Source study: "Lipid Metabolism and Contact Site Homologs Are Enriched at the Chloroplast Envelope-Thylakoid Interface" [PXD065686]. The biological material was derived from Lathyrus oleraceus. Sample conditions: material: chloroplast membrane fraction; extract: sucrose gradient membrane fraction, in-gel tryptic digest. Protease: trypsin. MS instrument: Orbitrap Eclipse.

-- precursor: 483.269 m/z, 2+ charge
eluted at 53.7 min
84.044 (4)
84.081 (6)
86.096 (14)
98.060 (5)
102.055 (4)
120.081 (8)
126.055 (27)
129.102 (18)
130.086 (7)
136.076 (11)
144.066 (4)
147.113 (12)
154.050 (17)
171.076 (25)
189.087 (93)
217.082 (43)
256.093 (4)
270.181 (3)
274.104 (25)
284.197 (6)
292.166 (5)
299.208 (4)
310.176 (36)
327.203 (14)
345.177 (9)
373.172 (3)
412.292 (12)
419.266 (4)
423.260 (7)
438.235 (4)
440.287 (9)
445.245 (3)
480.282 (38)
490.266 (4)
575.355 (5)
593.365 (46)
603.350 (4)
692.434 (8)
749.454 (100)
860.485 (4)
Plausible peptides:
* SEGVLGLYK: 99%
Mods: none
Elemental formula: C44H72N10O14
Theoretical neutral mass: 964.5229 Da
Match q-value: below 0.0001
Protein: Mitochondrial phosphate carrier protein 3 (KIW84_033143, A0A9D5AZK3)
Residues: 217-225
Measured neutral mass: 964.523 Da
Order not shown by the fragments: S1-E2
Matched peaks:
y1 147.113
y2 310.176
y3 423.260
y4 480.282
y5 593.365
y6 692.434
y7 749.454
b2 217.082
b3 274.104
b4 373.172
y1-H2O 129.102
y1-NH3 130.086
y2-H2O 292.166
y8-H2O 860.485
b3-H2O 256.093
a2 189.087
a4 345.177
int(GVL) 270.181
int(LGL) 284.197
int(GVLG) 327.203
immonium E-H2O 84.044
immonium K-NH3 84.081
immonium L/I 86.096
immonium E 102.055
immonium Y 136.076